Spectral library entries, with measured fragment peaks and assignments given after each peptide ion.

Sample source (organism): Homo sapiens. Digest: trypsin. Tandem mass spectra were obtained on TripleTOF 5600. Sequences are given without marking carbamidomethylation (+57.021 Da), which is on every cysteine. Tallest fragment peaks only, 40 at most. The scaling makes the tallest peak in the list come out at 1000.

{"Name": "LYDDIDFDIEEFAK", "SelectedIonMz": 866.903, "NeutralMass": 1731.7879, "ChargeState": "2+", "msms": [[86.0978, 355, "Imm-L/I"], [120.0823, 106, "Imm-F"], [136.0768, 618, "Imm-Y"], [201.1256, 176, "y2-NH3+"], [218.1537, 132, "y2+"], [229.1268, 132], [235.1085, 116, "int(DF-CO)"], [249.1625, 1000, "a2+"], [263.1056, 121, "int(DF)"], [277.1585, 344, "b2+"], [279.1028, 124], [344.1523, 225], [365.2122, 140, "y3+"], [365.2285, 178], [378.1320, 323, "int(DFD)"], [392.1870, 178, "b3+"], [394.1326, 474], [459.1865, 140], [461.2067, 111], [487.2085, 132, "int(DIEE)"], [491.2213, 129], [494.2646, 282, "y4+"], [507.2183, 331, "b4+"], [623.2822, 103], [623.3115, 248, "y5+"], [736.3945, 279, "y6+"], [851.4113, 160, "y7+"], [851.4396, 152], [998.4760, 212, "y8+"], [998.5040, 305], [1113.4702, 183], [1113.5078, 561, "y9+"], [1113.5417, 447], [1114.4973, 163], [1226.5756, 145, "y10+"], [1341.5947, 111, "y11+"], [1341.6482, 209], [1456.5994, 106], [1456.6528, 401, "y12+"], [1456.6840, 302]]}
P(correct): 99%